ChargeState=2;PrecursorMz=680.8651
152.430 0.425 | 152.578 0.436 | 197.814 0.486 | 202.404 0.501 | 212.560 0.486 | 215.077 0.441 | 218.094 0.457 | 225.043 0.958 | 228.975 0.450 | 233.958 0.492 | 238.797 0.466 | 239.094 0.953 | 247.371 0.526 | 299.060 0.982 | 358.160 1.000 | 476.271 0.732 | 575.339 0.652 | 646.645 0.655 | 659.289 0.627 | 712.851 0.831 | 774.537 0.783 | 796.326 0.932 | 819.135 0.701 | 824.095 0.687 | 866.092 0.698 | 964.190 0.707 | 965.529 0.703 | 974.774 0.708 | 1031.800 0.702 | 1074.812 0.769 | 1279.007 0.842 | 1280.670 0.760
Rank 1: IDELESVVLESK, probable, 90%
Mods: none | Elemental formula: C59H101N13O23 | Calculated mass: 1359.7133 Da | Mass error: +1.7 ppm | Matched intensity: 11% | Backbone bonds with an ion: 3 of 11 | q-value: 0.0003 | Measured neutral mass: 1359.716 Da
Labelled peaks: 358.160 b3, 476.271 y4, 575.339 y5

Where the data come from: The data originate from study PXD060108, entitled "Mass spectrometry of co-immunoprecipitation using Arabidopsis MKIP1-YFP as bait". Organism: Arabidopsis thaliana. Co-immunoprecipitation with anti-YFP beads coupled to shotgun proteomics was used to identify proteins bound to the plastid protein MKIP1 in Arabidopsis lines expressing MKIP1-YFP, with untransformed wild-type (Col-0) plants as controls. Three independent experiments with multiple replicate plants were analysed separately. For digestion, trypsin was used. Acquisition instrument: Q Exactive. These are deconvoluted peaks, so an ion of higher charge, the precursor included, can appear at its 1+ m/z.